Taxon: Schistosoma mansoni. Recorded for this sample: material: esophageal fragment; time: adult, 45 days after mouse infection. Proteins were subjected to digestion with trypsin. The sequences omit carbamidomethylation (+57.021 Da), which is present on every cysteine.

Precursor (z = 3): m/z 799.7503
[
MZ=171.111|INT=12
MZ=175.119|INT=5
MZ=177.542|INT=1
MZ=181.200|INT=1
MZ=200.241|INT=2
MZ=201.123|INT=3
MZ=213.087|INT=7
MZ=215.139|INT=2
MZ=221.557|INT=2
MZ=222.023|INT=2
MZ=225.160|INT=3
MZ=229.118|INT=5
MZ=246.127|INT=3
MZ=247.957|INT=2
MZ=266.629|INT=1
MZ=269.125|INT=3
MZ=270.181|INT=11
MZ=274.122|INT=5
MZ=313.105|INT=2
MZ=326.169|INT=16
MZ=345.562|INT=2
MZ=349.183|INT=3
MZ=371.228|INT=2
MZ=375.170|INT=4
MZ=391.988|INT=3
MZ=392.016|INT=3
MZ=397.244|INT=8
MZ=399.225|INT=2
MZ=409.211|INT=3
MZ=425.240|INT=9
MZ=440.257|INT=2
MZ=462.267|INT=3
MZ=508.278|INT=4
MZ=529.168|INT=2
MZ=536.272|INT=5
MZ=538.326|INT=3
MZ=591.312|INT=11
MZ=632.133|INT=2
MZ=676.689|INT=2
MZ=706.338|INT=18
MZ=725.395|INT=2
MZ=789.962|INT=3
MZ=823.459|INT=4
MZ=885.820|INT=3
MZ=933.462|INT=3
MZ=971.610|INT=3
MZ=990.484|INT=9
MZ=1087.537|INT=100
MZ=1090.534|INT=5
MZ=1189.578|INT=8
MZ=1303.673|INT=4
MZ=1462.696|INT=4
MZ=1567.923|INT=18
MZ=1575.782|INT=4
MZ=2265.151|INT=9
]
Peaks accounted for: 175.12 [y1+ +R], 349.18 [y3+ +SS], 462.27 [y4+ +L], 591.31 [y5+ +E], 706.34 [y6+ +D], 933.46 [y8+ +NL], 990.48 [y9+ +G], 1087.54 [y10+ +P], 171.11 [b2+ +GL], 270.18 [b3+ +V], 399.23 [b4+ +E], 823.46 [b8+], 371.23 [a4+], 201.12 [internal LS], 213.09 [internal PD], 215.14 [internal LT], 229.12 [internal VE], 246.13 [internal IC-CO], 269.13 [internal PGN], 274.12 [internal IC], 326.17 [internal VEP], 375.17 [internal CLT], 425.24 [internal PDLV], 538.33 [internal PDLVI]
Match: GLVEPDLVICLTPGNLDELSSR - 99%
Modifications: only the fixed ones | Precursor error: +1.4 ppm | Matched intensity: 68% | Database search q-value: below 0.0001 | Protein match: dTMP kinase (G4VDI4) | Taxon: Schistosoma mansoni